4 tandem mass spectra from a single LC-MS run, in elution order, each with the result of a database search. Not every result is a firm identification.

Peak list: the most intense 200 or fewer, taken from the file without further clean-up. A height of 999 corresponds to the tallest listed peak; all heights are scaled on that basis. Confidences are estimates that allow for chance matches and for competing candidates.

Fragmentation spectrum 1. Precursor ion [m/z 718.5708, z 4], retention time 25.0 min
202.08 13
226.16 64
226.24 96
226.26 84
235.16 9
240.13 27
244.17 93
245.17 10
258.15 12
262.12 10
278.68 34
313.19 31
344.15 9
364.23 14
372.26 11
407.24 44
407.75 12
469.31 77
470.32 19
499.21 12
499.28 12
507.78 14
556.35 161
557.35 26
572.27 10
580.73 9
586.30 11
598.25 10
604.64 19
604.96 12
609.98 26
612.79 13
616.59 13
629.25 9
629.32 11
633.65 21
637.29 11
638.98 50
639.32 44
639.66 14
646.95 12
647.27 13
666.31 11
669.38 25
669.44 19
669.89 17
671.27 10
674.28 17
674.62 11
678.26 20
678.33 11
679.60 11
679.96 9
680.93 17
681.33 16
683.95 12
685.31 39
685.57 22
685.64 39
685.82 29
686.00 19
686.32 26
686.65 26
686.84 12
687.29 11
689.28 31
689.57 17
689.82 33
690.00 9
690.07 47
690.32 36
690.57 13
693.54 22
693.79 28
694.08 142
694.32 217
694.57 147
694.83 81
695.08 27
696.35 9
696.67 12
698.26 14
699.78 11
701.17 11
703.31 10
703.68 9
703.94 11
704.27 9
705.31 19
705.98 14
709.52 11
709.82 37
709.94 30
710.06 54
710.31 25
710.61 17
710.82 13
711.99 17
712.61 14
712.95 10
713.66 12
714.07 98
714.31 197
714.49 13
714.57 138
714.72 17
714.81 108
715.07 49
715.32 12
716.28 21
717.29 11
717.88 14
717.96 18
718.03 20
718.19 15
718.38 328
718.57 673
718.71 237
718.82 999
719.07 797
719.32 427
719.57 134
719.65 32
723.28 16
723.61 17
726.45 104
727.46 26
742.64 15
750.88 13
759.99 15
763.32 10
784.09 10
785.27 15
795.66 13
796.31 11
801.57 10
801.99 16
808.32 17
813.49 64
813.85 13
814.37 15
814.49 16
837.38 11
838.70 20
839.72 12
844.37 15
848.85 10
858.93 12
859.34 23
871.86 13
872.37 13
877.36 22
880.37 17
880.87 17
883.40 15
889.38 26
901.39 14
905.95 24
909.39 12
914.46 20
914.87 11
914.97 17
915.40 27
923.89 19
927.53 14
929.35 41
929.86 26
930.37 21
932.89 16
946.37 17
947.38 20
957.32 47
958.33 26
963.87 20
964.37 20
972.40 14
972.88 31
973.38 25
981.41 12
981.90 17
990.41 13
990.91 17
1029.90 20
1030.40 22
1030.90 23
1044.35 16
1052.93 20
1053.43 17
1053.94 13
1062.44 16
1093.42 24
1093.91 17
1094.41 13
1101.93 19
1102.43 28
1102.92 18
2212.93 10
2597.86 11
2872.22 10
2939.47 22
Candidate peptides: {"KESGSTDGDS[Phospho]PTEKDAGDSNSGLSPKPK": "30%", "KESGS[Phospho]TDGDSPTEKDAGDSNSGLSPKPK": "30%", "KES[Phospho]GSTDGDSPTEKDAGDSNSGLSPKPK": "25%", "KESGST[Phospho]DGDSPTEKDAGDSNSGLSPKPK": "5%"}
Matched peaks under the best match: 202.08: internal SN, 226.16: y2-18, 235.16: y4^2+, 240.13: b2-18, 244.17: y2, 245.17: y2 M+1, 258.15: b2, 278.68: y5^2+, 313.19: internal SPK, 344.15: b7-18^2+, 372.26: y3, 407.24: y8^2+, 407.75: y8^2+ M+1, 469.31: y4, 470.32: y4 M+1, 499.28: y10-17^2+, 507.78: y10^2+, 556.35: y5, 557.35: y5 M+1, 572.27: b6-18, 609.98: y18^3+, 629.32: y13^2+, 669.44: y6, 678.33: y14-17^2+, 686.84: y14^2+, 687.29: b7-18, 694.08: p-98^4+, 694.32: p-98^4+ M+1, 694.57: p-98^4+ M+2, 694.83: p-98^4+ M+3, 705.31: b7, 714.07: p-18^4+, 714.31: p-17^4+, 714.57: p-17^4+ M+1, 714.81: p-17^4+ M+2, 715.07: p-17^4+ M+3, 718.57: p^4+, 718.82: p^4+ M+1, 719.07: p^4+ M+2, 719.32: p^4+ M+3, 726.45: y7, 727.46: y7 M+1, 750.88: y15^2+, 813.49: y8, 814.49: y8 M+1, 859.34: b9-18, 871.86: b17^2+, 877.36: b9, 880.37: b18-98^2+, 905.95: y18-17^2+, 914.46: y18^2+, 914.97: y18^2+ M+1, 923.89: b19-98^2+, 927.53: y9, 929.35: b18^2+, 929.86: b18^2+ M+1, 930.37: b18^2+ M+2, 946.37: b10-98, 963.87: b19-18^2+, 964.37: b19-18^2+ M+1, 972.88: b19^2+, 973.38: b19^2+ M+1, 1029.90: b20^2+, 1030.40: b20^2+ M+1, 1030.90: b20^2+ M+2, 1044.35: b10, 1052.93: b22-98^2+, 1053.43: b22-98^2+ M+1, 1053.94: b22-98^2+ M+2, 1093.42: b22-17^2+, 1093.91: b22-17^2+ M+1, 1094.41: b22-17^2+ M+2, 1101.93: b22^2+, 1102.43: b22^2+ M+1

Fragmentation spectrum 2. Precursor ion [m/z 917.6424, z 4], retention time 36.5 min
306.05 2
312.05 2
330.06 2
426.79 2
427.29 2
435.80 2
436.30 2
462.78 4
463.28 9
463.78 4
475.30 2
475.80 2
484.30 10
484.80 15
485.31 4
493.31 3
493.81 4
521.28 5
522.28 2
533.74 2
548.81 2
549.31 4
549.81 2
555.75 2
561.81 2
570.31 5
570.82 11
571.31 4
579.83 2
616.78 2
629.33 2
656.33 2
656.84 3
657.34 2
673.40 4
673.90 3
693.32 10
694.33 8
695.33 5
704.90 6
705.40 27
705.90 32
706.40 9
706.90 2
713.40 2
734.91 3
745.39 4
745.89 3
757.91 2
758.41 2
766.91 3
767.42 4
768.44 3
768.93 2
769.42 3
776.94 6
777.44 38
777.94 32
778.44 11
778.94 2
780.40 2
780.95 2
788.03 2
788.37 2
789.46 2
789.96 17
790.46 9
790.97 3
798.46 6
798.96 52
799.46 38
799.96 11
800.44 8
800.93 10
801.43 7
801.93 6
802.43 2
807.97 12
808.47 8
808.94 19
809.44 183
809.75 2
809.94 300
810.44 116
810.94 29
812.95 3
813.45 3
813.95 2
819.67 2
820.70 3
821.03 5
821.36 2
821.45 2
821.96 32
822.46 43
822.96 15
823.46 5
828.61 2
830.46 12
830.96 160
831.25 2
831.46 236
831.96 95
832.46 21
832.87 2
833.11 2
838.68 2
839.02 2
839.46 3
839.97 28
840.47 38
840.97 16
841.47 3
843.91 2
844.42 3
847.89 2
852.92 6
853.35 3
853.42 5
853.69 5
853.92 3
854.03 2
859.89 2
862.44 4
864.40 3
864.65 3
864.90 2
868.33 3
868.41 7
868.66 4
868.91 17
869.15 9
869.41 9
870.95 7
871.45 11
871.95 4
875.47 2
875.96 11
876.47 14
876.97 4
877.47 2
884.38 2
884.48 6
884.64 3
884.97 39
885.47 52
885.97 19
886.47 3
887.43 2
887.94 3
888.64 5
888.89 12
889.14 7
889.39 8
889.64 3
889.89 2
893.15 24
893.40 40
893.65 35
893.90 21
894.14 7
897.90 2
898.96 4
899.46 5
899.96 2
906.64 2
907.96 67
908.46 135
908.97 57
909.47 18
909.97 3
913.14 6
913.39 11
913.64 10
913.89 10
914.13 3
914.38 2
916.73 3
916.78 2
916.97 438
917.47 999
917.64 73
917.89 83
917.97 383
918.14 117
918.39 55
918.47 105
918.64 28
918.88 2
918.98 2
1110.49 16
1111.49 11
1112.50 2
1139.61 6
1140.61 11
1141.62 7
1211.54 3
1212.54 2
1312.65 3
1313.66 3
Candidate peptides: {"LETRENS[Phospho]RPSTASVSDVSENHT[Phospho]PETNNEHNR": "5%", "LETRENSRPSTASVS[Phospho]DVSENHT[Phospho]PETNNEHNR": "5%", "LETRENSRPSTAS[Phospho]VSDVSENHT[Phospho]PETNNEHNR": "5%", "LETRENSRPS[Phospho]TASVSDVSENHT[Phospho]PETNNEHNR": "5%"}
Matched peaks under the best match: 533.74: b8^2+, 555.75: y9^2+, 616.78: b10-18^2+, 629.33: b5, 853.35: b22^3+, 884.38: y7, 893.15: p-98^4+, 893.40: p-98^4+ M+1, 893.65: p-98^4+ M+2, 893.90: p-98^4+ M+3, 913.14: p-18^4+, 913.39: p-17^4+, 913.64: p-17^4+ M+1, 913.89: p-17^4+ M+2, 914.13: p-17^4+ M+3, 917.64: p^4+, 917.89: p^4+ M+1, 918.14: p^4+ M+2, 918.39: p^4+ M+3, 1110.49: y9, 1111.49: y9 M+1, 1112.50: y9 M+2

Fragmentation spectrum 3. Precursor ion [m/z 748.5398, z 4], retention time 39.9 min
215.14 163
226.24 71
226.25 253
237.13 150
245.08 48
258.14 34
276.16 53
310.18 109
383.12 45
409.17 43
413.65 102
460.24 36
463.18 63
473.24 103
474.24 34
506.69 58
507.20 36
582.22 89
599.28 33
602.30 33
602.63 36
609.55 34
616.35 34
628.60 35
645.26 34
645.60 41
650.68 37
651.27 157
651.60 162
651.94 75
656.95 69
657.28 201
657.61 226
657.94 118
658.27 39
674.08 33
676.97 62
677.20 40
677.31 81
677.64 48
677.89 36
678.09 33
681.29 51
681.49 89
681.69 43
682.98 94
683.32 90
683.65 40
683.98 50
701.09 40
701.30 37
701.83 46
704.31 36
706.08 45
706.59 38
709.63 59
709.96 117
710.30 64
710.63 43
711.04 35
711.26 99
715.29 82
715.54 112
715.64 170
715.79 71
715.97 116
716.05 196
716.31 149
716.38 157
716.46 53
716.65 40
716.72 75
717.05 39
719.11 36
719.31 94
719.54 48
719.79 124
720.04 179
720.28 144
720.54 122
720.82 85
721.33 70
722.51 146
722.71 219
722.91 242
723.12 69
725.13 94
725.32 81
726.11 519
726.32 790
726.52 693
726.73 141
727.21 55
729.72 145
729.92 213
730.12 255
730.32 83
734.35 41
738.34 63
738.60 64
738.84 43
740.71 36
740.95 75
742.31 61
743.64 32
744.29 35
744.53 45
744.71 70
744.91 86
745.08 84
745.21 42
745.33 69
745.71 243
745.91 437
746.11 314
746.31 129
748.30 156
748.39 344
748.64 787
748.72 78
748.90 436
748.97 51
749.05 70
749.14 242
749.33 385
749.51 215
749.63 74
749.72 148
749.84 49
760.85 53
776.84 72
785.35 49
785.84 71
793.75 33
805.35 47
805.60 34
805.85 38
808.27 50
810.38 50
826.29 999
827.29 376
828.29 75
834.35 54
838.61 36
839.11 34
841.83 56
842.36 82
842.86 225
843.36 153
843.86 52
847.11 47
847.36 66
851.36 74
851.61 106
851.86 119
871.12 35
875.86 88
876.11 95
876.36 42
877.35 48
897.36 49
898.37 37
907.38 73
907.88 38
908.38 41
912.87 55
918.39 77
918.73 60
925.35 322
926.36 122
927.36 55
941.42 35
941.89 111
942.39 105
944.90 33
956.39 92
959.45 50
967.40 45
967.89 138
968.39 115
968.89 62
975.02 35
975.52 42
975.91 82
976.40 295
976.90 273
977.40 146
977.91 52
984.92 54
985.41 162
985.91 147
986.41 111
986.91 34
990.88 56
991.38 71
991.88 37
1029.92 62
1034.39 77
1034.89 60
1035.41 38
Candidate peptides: {"VHDDDEDVSS[Phospho]EDENETHNSNAVYYK": "50%", "VHDDDEDVSSEDENETHNS[Phospho]NAVYYK": "20%", "VHDDDEDVS[Phospho]SEDENETHNSNAVYYK": "15%", "VHDDDEDVSSEDENET[Phospho]HNSNAVYYK": "5%"}
Matched peaks under the best match: 237.13: b2, 310.18: y2, 413.65: b7^2+, 463.18: b8^2+, 473.24: y3, 474.24: y3 M+1, 506.69: b9^2+, 507.20: b9^2+ M+1, 582.22: b5, 711.26: b6, 744.29: p-17^4+, 808.27: b7-18, 826.29: b7, 827.29: b7 M+1, 828.29: b7 M+2, 842.36: y14^2+, 897.36: a8, 925.35: b8, 926.36: b8 M+1, 927.36: b8 M+2, 984.92: y17-98^2+

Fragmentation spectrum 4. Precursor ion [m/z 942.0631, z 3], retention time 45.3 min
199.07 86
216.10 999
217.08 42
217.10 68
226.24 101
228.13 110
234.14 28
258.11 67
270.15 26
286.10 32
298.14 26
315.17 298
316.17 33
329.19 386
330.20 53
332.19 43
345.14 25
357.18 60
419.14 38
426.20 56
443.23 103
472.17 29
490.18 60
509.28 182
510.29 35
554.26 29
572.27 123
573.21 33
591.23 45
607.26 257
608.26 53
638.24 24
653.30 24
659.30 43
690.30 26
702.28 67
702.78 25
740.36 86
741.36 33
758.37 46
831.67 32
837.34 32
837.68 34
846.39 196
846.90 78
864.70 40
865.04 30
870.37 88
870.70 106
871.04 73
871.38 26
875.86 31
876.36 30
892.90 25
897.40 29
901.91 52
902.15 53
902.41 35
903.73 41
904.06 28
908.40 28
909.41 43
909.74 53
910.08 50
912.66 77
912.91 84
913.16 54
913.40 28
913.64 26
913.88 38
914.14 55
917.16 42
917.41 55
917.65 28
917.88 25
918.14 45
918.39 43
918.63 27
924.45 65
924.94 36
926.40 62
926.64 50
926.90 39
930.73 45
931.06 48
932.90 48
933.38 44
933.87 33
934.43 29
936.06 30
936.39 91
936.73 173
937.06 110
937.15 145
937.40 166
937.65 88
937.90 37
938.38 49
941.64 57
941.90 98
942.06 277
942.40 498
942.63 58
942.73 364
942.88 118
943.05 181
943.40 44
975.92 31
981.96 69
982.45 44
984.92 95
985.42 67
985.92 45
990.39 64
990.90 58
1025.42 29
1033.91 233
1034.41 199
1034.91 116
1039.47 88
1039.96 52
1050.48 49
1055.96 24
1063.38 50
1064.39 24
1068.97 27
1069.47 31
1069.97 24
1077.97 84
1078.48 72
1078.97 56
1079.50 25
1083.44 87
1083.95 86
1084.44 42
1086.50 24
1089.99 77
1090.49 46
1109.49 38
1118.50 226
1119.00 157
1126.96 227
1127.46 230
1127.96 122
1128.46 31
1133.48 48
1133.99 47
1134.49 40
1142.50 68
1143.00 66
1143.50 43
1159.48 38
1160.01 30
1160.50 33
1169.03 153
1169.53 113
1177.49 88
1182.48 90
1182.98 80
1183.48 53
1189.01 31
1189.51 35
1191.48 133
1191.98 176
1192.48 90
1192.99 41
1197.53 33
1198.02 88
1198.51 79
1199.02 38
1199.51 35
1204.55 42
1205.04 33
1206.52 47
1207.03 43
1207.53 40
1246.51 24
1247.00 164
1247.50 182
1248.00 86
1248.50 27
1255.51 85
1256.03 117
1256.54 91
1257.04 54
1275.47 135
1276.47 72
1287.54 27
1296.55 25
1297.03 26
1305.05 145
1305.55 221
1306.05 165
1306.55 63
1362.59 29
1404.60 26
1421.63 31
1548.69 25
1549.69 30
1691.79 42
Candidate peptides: {"SQVQESVSNDTM[Oxidation]VKPDSS[Phospho]TTPT[Phospho]PGR": "35%", "SQVQESVSNDTM[Oxidation]VKPDS[Phospho]STTPT[Phospho]PGR": "30%", "SQVQESVSNDTM[Oxidation]VKPDSSTT[Phospho]PT[Phospho]PGR": "20%", "SQVQESVSNDTM[Oxidation]VKPDSST[Phospho]TPT[Phospho]PGR": "10%"}
Matched peaks under the best match: 199.07: b2-17, 216.10: b2, 217.08: internal ES, 217.10: b2 M+1, 228.13: internal QV, 258.11: internal QE, 298.14: b3-17, 315.17: b3, 316.17: b3 M+1, 329.19: y3, 330.20: y3 M+1, 345.14: internal QES, 357.18: internal VQE, 426.20: b4-17, 443.23: b4, 509.28: y5-98, 510.29: y5-98 M+1, 554.26: b5-18, 572.27: b5, 607.26: y5, 608.26: y5 M+1, 638.24: y11^2+, 653.30: y12-98^2+, 659.30: b6, 690.30: y6-18, 702.28: y12^2+, 702.78: y12^2+ M+1, 740.36: b7-18, 741.36: b7-18 M+1, 758.37: b7, 870.37: y23^3+, 870.70: y23^3+ M+1, 871.04: y23^3+ M+2, 871.38: y23^3+ M+3, 875.86: y15^2+, 876.36: y15^2+ M+1, 909.41: p-98^3+, 909.74: p-98^3+ M+1, 910.08: p-98^3+ M+2, 933.38: y16^2+, 936.06: p-18^3+, 936.39: p-17^3+, 942.06: p^3+, 942.40: p^3+ M+1, 942.73: p^3+ M+2, 984.92: y18-98^2+, 985.42: y18-98^2+ M+1, 985.92: y18-98^2+ M+2, 990.39: y17^2+, 990.90: y17^2+ M+1, 1033.91: y18^2+, 1034.41: y18^2+ M+1, 1034.91: y18^2+ M+2, 1063.38: y9, 1064.39: y9 M+1, 1077.97: y20-98^2+, 1078.48: y20-98^2+ M+1, 1078.97: y20-98^2+ M+2, 1083.44: y19^2+, 1083.95: y19^2+ M+1, 1084.44: y19^2+ M+2, 1126.96: y20^2+, 1127.46: y20^2+ M+1, 1127.96: y20^2+ M+2, 1128.46: y20^2+ M+3, 1142.50: y21-98^2+, 1143.00: y21-98^2+ M+1, 1143.50: y21-98^2+ M+2, 1159.48: y21-64^2+, 1177.49: y11-98, 1182.48: y21-18^2+, 1182.98: y21-18^2+ M+1, 1183.48: y21-18^2+ M+2, 1191.48: y21^2+, 1191.98: y21^2+ M+1, 1192.48: y21^2+ M+2, 1192.99: y21^2+ M+3, 1206.52: y22-98^2+, 1207.03: y22-98^2+ M+1, 1207.53: y22-98^2+ M+2, 1246.51: y22-18^2+, 1247.00: y22-17^2+, 1247.50: y22-17^2+ M+1, 1248.00: y22-17^2+ M+2, 1248.50: y22-17^2+ M+3, 1255.51: y22^2+, 1275.47: y11, 1276.47: y11 M+1, 1297.03: b23^2+, 1305.05: y23^2+, 1305.55: y23^2+ M+1, 1306.05: y23^2+ M+2, 1306.55: y23^2+ M+3, 1404.60: b13-17, 1421.63: b13

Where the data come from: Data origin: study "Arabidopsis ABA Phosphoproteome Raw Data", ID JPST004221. The analysed material came from Arabidopsis thaliana. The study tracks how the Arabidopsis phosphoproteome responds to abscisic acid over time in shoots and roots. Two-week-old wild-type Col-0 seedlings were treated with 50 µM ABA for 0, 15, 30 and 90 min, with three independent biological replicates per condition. Experimental condition: strain: Col-0; genotype: wild type; material: shoot; treatment: abscisic acid (ABA); dose: 50 µM; time: 90 min; extract: phosphopeptide enrichment (HAMMOC). Proteolytic enzyme: trypsin. MS/MS on Q Exactive, fragmentation by HCD.